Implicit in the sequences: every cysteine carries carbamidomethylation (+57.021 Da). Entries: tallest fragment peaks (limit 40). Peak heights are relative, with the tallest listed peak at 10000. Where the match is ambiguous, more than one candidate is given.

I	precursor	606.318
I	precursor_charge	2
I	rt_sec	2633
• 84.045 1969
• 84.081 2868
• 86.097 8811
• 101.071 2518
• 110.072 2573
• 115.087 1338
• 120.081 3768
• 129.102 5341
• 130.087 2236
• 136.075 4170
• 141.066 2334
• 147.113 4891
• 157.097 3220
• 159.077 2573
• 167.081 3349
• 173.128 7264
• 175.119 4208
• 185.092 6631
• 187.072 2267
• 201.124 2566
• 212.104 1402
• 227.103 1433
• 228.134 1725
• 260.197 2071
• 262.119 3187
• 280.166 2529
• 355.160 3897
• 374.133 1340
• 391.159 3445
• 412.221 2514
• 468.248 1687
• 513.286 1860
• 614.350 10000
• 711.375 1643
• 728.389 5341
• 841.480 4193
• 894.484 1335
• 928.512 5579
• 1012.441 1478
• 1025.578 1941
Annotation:
y1 +K	147.113
y2 +L	260.197
y5 +PEQ	614.350
y6 +N	728.389
y7 +L	841.480
y8 +S	928.512
y9 +P	1025.578
y9^2+	513.286
b2 +AD	187.072
y1-H2O	129.102
y1-NH3	130.087
y6-NH3	711.375
a2	159.077
internal-PS-CO	157.097
internal-PS-H2O	167.081
internal-SL-CO	173.128
internal-PS	185.092
internal-SL	201.124
internal-NP	212.104
internal-PE	227.103
internal-LN	228.134
internal-PEQ	355.160
internal-PSLN	412.221
internal-PEQL	468.248
immonium E-H2O	84.045
immonium K-NH3	84.081
immonium L/I	86.097
immonium Q	101.071
Best match: ADPSLNPEQLK (very strong)
Mods: none
Chemical formula: C52H86N14O19
Calculated mass: 1210.6194 Da
Matched intensity: 76%
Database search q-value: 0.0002
From protein: Protein kinase C and casein kinase substrate in neurons protein 2 (PACSIN2, Q9UNF0)
Location: 178-188
Organism: Homo sapiens

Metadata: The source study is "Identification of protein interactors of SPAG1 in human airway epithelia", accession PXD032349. The sample analysed here came from Homo sapiens. Protease: trypsin. The instrument in this experiment was Q Exactive HF; ions were fragmented by HCD.